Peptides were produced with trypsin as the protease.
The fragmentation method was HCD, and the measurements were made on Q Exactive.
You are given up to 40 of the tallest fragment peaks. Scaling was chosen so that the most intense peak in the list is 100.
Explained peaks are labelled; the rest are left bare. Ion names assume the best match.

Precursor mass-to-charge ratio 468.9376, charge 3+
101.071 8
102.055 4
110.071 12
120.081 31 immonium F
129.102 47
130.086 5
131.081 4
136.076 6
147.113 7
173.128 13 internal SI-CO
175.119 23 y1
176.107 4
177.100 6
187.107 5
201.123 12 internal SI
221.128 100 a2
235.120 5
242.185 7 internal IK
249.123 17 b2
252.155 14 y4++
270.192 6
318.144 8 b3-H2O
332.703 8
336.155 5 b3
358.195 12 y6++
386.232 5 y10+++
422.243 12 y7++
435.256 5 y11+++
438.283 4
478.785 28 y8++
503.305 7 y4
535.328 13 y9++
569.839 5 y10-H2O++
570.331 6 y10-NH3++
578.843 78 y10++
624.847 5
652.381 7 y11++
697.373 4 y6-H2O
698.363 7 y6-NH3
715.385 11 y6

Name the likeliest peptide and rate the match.
TFSIIKPDATRR
Probability correct: 0.99